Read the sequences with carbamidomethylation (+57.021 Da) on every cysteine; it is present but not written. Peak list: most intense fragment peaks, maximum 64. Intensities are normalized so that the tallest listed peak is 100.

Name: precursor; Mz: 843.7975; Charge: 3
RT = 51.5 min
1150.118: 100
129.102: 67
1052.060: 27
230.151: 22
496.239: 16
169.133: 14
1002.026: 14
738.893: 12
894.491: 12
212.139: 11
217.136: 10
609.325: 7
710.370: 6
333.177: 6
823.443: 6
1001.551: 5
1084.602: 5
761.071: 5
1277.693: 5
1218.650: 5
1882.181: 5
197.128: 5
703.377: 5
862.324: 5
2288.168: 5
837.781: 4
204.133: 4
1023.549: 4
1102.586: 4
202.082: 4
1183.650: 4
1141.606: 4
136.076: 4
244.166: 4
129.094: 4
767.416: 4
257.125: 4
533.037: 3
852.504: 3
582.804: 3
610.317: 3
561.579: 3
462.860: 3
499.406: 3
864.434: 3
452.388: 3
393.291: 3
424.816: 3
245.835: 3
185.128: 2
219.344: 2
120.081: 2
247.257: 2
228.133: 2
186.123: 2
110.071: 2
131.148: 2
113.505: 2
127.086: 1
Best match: TKPVTGNLRPEEALQALTIYEGK isolated at M+1
Estimated confidence: 90%
Close rivals: none close
Modifications: none | Intensity explained: 67% | Bond coverage: 9 of 22 | From protein: Cytoplasmic dynein 1 heavy chain 1 (DYNC1H1, Q14204) | Precursor neutral mass: 2528.371 Da (M+1 peak)
Fragment assignments: y21^2+ (1150.12) | y1-H2O (129.10) | y19^2+ (1052.06) | b2 (230.15) | y4 (496.24) | internal PV-CO (169.13) | y8 (894.49) | b2-H2O (212.14) | y5 (609.33) | y6 (710.37) | y3 (333.18) | y7 (823.44) | internal PV (197.13) | precursor-NH3^3+ (837.78) | y2 (204.13) | y21-NH3^2+ (1141.61) | imm Y (136.08) | internal AL (185.13) | internal NL (228.13) | y2-H2O (186.12)

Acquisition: Organism(s): Homo sapiens. Cleaved with trypsin. Precursors were fragmented using HCD.